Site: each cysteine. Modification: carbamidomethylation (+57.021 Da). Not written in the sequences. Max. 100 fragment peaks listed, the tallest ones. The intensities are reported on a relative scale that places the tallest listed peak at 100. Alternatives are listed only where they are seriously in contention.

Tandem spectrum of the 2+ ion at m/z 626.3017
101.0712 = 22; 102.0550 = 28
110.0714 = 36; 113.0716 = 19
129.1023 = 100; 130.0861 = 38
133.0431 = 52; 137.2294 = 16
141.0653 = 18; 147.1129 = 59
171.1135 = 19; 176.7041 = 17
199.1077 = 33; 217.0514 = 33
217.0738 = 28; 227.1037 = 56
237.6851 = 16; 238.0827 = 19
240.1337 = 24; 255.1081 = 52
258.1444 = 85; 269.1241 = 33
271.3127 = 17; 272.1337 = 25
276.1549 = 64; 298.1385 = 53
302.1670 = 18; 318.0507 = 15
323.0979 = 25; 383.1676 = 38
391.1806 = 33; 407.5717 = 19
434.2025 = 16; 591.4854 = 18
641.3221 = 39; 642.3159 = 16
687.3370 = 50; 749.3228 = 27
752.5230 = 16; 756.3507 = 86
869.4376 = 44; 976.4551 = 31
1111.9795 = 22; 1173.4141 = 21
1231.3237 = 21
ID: [+26.0157]-NNQIDHIDEK (0.85); or something unlisted (0.15)
Calculated monoisotopic mass: 1250.5891 Da; Mass error: -0.2 ppm; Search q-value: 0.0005; Protein match: Lumican (LUM, P51884); Species: Homo sapiens; Measured neutral mass: 1250.589 Da
Peak annotations: y1+ at 147.11, y2+ at 276.15, y3+ at 391.18, y5+ at 641.32, y6+ at 756.35, y7+ at 869.44, b1+ at 141.07, b2+ at 255.11, b3+ at 383.17, b8+ at 976.46, y1-H2O+ at 129.10, y1-NH3+ at 130.09, y2-H2O+ at 258.14, b2-NH3+ at 238.08, a1+ at 113.07, immonium Q at 101.07, immonium E at 102.06, immonium H at 110.07

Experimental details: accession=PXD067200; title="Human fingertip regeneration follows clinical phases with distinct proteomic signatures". The sample comes from Homo sapiens. Sample conditions: material: wound fluid; clinical group: fingertip amputation wound; treatment: silicone finger cap. Protease used: trypsin. These spectra were measured on Q Exactive HF.